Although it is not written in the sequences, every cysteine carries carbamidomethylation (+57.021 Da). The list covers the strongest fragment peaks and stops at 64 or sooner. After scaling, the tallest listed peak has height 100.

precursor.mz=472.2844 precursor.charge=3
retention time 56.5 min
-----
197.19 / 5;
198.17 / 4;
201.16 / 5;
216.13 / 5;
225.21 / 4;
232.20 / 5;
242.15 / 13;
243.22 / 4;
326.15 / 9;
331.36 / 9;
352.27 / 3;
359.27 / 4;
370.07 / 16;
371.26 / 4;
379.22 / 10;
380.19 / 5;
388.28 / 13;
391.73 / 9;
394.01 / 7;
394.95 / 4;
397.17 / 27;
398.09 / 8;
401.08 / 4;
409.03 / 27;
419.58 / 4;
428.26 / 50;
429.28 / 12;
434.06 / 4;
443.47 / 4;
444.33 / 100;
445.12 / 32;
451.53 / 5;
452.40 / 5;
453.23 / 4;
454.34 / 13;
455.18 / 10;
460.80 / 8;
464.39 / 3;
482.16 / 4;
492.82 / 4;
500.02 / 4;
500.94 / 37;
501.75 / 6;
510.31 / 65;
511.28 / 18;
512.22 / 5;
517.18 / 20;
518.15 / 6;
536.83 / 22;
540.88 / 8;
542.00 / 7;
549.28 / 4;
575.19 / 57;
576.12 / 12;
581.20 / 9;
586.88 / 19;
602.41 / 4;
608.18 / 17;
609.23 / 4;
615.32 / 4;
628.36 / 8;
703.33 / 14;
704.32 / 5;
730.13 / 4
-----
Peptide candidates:
#1 EITALAPSTMK(+6)IK(+6) (confidence 0.99)
Modified residues: a heavy SILAC label on K11 and a heavy SILAC label on K13
Error: +0.7 ppm
Matched intensity: 47%
Order not shown by the fragments: E1-I2, P7-K11, I12-K13
Labelled peaks: [(444.33, "y8++"), (510.31, "b5-H2O+"), (575.19, "b11++"), (500.94, "y9++"), (409.03, "y7++"), (397.17, "b4-H2O+"), (536.83, "y10++"), (586.88, "y11++"), (511.28, "b5-H2O+ iso1"), (326.15, "b3-H2O+"), (398.09, "b4-H2O+ iso1")]

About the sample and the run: Taxonomy: Mus musculus. Experimental condition: treatment: pulsed SILAC heavy lysine diet. Protease used: trypsin. Fragmentation method: CID. Fragment tolerance: 0.5 m/z.